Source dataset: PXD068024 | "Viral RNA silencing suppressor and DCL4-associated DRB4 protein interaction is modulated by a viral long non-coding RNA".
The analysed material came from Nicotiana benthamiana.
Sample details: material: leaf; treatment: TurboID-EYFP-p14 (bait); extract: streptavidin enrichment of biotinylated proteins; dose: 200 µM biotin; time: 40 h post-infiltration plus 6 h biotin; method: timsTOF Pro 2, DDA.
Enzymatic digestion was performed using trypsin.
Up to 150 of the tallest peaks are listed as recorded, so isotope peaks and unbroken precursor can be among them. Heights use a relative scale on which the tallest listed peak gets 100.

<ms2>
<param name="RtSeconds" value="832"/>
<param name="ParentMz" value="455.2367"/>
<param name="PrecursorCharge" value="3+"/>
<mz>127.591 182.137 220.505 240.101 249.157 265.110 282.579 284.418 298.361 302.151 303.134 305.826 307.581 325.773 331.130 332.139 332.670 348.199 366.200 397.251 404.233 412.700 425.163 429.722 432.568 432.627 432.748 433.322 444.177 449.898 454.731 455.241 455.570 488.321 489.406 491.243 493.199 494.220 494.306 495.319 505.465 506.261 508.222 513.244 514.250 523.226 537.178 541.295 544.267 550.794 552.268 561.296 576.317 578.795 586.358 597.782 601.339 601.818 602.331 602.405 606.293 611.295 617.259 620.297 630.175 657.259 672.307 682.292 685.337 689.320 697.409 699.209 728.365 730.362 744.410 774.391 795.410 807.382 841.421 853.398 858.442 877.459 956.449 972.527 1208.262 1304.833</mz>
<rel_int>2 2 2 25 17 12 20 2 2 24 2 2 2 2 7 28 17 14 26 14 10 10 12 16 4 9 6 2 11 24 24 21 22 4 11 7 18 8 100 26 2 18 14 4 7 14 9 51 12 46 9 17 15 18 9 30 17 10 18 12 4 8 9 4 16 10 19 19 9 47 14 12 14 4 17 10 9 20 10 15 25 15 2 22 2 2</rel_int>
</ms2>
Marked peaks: [(397.25, "y3"), (494.31, "y4"), (744.41, "y6"), (858.44, "y7"), (429.72, "y7++"), (506.26, "b4"), (620.30, "b5"), (841.42, "y7-NH3"), (541.30, "y9-H2O++"), (689.32, "b6-H2O"), (348.20, "internal PLH")]
Possible peptides: {"YTQLNSYPLHK": "fairly high, 85%", "something unlisted": "very low, 15%"}
Calculated mass: 1362.6932 Da | Precursor error: -3.6 ppm | Intensity explained: 26% | Bond coverage: 4 of 10 | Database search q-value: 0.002 | Measured neutral mass: 1362.688 Da